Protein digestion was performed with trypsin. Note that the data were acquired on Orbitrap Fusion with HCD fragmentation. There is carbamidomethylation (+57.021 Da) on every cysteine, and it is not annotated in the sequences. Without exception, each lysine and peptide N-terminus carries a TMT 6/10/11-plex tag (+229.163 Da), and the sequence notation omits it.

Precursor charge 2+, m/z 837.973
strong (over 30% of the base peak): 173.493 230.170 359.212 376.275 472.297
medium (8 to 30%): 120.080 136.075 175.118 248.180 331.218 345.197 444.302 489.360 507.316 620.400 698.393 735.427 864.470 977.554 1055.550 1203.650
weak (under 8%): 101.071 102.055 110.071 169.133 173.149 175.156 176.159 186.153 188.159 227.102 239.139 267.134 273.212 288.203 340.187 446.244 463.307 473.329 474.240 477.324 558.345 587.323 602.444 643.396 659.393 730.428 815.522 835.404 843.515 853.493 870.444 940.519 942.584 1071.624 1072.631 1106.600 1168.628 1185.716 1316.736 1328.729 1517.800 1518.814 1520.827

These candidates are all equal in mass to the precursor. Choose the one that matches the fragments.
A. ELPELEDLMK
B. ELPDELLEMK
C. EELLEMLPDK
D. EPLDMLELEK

It is A, ELPELEDLMK. Match counts for b and y ions: 15 for A, 8 for B, 3 for C and 4 for D.

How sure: very strong, 99%
Fragment matches: 230.17 = cleaved tag; 359.21 = b1; 376.28 = y1; 472.30 = b2; 1203.65 = y8; 620.40 = y3; 331.22 = a1; 1055.55 = b7; 444.30 = a2; 507.32 = y2; 698.39 = b4; 977.55 = y6; 864.47 = y5; 735.43 = y4; 227.10 = internal PE; 940.52 = b6; 1316.74 = y9; 102.06 = imm E; 1106.60 = y7; 1168.63 = b8; 340.19 = internal LPE